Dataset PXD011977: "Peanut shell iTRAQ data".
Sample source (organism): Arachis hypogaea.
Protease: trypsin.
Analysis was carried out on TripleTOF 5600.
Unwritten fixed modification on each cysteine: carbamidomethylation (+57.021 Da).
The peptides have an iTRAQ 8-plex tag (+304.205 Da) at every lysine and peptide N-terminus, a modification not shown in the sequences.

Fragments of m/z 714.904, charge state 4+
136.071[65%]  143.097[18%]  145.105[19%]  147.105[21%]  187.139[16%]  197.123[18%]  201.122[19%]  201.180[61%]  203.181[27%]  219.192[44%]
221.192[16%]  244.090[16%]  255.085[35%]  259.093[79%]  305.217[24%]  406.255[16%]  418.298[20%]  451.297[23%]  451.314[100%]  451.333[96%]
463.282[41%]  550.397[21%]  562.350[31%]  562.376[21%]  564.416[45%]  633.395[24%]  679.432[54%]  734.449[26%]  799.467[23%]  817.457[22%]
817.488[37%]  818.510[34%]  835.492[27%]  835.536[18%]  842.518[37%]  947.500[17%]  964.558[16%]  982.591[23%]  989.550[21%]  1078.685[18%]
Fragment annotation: 406.255: b1; 451.314: y1; 463.282: b2; 562.350: b3; 633.395: b4; 679.432: y3; 734.449: b5; 817.457: b6-H2O; 835.492: b6; 964.558: b7-H2O; 989.550: y5
First choice: TGVATTFLTLQDTDVFYDLK
Confidence: fairly confident, 90%
PTMs: only the fixed ones; Elemental formula: C117[13C]14H206N28[15N]2O40; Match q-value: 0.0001; Stretches of unproven order: F7-V15, F16-Y17, D18-L19